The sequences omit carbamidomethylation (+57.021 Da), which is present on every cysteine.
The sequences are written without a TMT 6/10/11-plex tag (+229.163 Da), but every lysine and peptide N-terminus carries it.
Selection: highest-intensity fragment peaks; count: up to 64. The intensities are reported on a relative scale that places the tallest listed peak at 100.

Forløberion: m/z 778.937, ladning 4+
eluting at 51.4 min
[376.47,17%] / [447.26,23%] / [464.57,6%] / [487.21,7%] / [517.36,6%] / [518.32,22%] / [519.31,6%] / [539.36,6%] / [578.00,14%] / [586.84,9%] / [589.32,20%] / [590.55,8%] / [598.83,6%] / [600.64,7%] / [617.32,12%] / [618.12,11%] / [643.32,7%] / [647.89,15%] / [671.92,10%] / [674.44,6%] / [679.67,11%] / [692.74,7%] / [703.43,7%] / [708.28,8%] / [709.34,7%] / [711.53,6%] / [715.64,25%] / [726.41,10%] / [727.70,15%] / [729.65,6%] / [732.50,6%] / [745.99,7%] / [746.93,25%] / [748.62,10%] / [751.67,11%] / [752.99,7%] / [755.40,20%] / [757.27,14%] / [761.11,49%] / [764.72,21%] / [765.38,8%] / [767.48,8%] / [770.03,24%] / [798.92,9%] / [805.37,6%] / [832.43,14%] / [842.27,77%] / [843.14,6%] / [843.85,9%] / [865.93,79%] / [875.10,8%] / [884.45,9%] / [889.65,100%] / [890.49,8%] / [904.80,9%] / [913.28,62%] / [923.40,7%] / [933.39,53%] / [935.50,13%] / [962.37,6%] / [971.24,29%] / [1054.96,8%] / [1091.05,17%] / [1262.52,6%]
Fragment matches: {"447.26": "y_2 +AK", "518.32": "y_3 +A", "589.32": "y_4 +A", "832.43": "y_7 +GGE", "933.39": "y_8 +T", "586.84": "y_11^2 +PAA", "671.92": "b_9^2", "935.50": "b_14^2", "971.24": "b_15^2 +A", "647.89": "b_15^3", "1054.96": "b_17^2 +PA", "1091.05": "b_18^2 +A", "761.11": "b_19^3 +T", "842.27": "b_22^3 +GGE", "865.93": "b_23^3 +A", "889.65": "b_24^3 +A", "913.28": "b_25^3 +A", "726.41": "b_6-NH3", "519.31": "y_3 isotope"}
Proposed sequence: DRGGAGKLEVAQTQAPAATGGEAAAK, probability 99%
Mods: only the fixed ones
Explained intensity: 58%
Backbone bonds with an ion: 10 of 25
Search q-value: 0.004
Protein match: Protein AHNAK2 (AHNAK2, Q8IVF2)
Position in protein: 5206-5231
Neutral mass: 3111.719 Da
Stretches of unproven order: D1-E9, V10-Q14, P16-A17, G20-E22

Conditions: The sample originates from Homo sapiens. Experimental condition: fraction: 2. Digestion enzyme: trypsin. The measurements used Orbitrap Fusion Lumos as the mass spectrometer and CID for fragmentation. Low-resolution MS/MS; allow 0.5 m/z on fragment masses.